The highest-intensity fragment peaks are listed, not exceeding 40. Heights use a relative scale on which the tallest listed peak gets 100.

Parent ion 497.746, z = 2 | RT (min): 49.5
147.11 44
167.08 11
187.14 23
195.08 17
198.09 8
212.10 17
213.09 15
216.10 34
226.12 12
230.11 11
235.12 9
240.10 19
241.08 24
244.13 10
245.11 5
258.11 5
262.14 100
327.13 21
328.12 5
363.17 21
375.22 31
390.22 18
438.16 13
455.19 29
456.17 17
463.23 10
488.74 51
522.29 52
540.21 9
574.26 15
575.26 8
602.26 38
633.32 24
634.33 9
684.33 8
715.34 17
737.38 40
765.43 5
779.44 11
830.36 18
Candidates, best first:
  QESQFIDK (99%)
Modifications: none; Molecular formula: C43H67N11O16; Order not fixed by the main ion series: Q1-E2, S3-Q4
Fragment annotation:
147.11: y1
262.14: y2
375.22: y3
522.29: y4
737.38: y6
258.11: b2
244.13: y2-H2O
245.11: y2-NH3
633.32: y5-NH3
240.10: b2-H2O
241.08: b2-NH3
327.13: b3-H2O
328.12: b3-NH3
455.19: b4-H2O
456.17: b4-NH3
602.26: b5-H2O
715.34: b6-H2O
830.36: b7-H2O
230.11: a2
488.74: p-H2O(2+)
198.09: int. SQ-H2O
216.10: int. SQ
363.17: int. SQF

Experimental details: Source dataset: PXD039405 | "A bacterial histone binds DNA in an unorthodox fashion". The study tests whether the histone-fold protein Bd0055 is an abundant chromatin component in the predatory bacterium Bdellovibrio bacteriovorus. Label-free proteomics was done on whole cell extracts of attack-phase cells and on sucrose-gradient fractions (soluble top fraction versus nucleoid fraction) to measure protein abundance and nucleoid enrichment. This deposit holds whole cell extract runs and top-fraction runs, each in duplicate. Sample details: organism: Bdellovibrio bacteriovorus; material: cells; extract: whole cell extract; method: Q Exactive, HCD, 120 min gradient. Enzyme: trypsin. The data were collected using HCD fragmentation.